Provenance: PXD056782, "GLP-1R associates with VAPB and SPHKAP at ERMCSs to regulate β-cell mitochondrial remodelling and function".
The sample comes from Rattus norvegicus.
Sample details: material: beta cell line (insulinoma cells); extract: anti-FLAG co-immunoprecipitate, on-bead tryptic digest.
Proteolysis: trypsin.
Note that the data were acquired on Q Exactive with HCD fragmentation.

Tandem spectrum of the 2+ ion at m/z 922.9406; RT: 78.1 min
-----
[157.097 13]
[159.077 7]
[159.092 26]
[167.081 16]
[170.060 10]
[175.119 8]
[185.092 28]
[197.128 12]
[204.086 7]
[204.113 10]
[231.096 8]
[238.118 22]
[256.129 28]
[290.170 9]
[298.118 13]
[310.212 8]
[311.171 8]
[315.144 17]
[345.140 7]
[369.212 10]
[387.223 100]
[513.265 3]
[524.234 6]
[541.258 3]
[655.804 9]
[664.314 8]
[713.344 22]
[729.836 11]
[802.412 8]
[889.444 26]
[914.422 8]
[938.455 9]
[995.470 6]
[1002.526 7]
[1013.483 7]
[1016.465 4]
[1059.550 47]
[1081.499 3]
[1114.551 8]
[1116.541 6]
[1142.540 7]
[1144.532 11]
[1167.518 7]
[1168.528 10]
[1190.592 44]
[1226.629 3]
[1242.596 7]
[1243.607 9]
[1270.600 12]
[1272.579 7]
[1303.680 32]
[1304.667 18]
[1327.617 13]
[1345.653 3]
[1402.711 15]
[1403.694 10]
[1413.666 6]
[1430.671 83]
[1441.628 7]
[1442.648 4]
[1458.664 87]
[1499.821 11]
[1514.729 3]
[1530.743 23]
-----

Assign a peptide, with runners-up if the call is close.
WQQGGRPQGFQGMPSAL
Reliability: 90%
Alternatives: -

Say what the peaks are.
{"387.223": "y4", "1458.664": "b13", "1430.671": "a13", "185.092": "int(PS)", "256.129": "int(PSA)", "159.092": "imm W", "1530.743": "y15", "713.344": "b6", "238.118": "int(PSA-H2O)", "315.144": "b2", "167.081": "int(PS-H2O)", "1327.617": "b12", "157.097": "int(PS-CO)", "298.118": "b2-NH3", "1270.600": "b11", "729.836": "b13²⁺", "369.212": "y4-H2O", "290.170": "y3", "655.804": "b12-NH3²⁺", "938.455": "b8", "1114.551": "a10", "914.422": "precursor-NH3²⁺", "664.314": "b12²⁺", "159.077": "int(SA)", "1441.628": "b13-NH3", "1142.540": "b10", "995.470": "b9", "1345.653": "y13"}

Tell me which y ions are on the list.
y3, y4, y13 and y15.